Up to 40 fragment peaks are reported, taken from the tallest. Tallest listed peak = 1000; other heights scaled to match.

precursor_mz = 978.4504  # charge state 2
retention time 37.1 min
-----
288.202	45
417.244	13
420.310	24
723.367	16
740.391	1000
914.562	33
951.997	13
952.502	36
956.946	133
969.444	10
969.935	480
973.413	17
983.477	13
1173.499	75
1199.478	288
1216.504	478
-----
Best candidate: [Carbamyl]-REESEAVEAGDPPEELR
Posterior probability: 0.90
Modifications: carbamylation on the N-terminus
Monoisotopic mass: 1954.8868 Da
Mass error: -0.3 ppm
Intensity explained: 88%
Backbone bonds with an ion: 4 of 16
Taxon: Homo sapiens
Observed mass: 1954.886 Da
Stretches of unproven order: R1-E8, A9-D11, P12-E14, L16-R17
Annotation:
y2	288.202
y3	417.244
y6-NH3	723.367
y6	740.391
precursor-H2O++	969.444
precursor-NH3++	969.935
b8	973.413
y9	983.477
b11-NH3	1199.478
b11	1216.504

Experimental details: The sample was obtained from Homo sapiens. The sample: strain: BT-474; material: cultured breast cancer cells; extract: full proteome, hydrophilic strong anion exchange fractionation; fraction: 21. The peptides come from proteins digested with trypsin. Peptide fragmentation: HCD.